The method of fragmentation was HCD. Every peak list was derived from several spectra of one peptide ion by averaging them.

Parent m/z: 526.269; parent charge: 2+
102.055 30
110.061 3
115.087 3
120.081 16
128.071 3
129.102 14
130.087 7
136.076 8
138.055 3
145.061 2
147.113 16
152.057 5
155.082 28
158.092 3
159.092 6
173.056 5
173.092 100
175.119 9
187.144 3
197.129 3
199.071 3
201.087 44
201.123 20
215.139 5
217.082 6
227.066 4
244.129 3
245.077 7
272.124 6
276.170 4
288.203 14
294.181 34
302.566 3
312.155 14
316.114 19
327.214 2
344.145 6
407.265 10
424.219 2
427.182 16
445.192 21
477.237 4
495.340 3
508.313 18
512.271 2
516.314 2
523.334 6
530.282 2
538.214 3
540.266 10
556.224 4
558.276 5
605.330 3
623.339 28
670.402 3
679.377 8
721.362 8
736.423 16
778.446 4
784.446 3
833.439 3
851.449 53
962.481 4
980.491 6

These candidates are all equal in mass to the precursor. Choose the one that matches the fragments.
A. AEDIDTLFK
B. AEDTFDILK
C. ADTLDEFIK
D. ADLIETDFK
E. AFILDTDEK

A, i.e. AEDIDTLFK.

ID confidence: confident
Annotation:
* 147.113 = y_1
* 294.181 = y_2
* 407.265 = y_3
* 508.313 = y_4
* 623.339 = y_5
* 736.423 = y_6
* 851.449 = y_7
* 980.491 = y_8
* 201.087 = b_2
* 316.114 = b_3
* 129.102 = y_1-H2O
* 130.087 = y_1-NH3
* 276.170 = y_2-H2O
* 605.330 = y_5-H2O
* 833.439 = y_7-H2O
* 962.481 = y_8-H2O
* 173.092 = a_2
* 187.144 = internal TL-CO
* 197.129 = internal TL-H2O
* 199.071 = internal DT-H2O
* 215.139 = internal TL
* 217.082 = internal DT
* 227.066 = internal ED-H2O
* 245.077 = internal ED
* 344.145 = internal DID
* 445.192 = internal DIDT
* 477.237 = internal DTLF
* 102.055 = immonium E
* 120.081 = immonium F